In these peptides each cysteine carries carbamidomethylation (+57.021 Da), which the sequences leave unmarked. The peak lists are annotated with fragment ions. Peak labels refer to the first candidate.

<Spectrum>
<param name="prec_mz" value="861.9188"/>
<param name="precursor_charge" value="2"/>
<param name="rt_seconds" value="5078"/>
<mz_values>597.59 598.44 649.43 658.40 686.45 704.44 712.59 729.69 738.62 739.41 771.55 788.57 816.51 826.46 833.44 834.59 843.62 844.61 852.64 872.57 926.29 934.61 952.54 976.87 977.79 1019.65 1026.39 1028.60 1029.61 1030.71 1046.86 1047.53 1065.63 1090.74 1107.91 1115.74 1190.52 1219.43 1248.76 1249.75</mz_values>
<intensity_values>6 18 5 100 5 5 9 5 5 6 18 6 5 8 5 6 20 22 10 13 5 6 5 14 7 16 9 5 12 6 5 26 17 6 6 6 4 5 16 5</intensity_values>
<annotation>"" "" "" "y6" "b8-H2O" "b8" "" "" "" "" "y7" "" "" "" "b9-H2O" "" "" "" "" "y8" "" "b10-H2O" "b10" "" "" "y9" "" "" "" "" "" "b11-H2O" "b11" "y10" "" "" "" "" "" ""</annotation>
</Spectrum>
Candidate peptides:
- TN[Deamidated]GGTSNAFTIPGTEVR (prob. 75%)
- TNGGTSN[Deamidated]AFTIPGTEVR (prob. 10%)
Protein match: Ferri-bacillibactin esterase BesA (besA, O32102)
Residues: 9-25
Taxon: Bacillus subtilis

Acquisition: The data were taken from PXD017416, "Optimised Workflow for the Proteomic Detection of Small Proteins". The sample material stems from Bacillus subtilis subsp. subtilis str. 168. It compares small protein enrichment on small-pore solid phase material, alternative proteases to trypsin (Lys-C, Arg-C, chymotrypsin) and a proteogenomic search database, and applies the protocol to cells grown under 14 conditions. Sample details: strain: 168 trp+; material: cells; extract: trypsin digest; method: LTQ Orbitrap Elite, CID. Protease: trypsin. Fragmentation by CID. Fragments were measured at unit resolution, so match them within 0.5 m/z.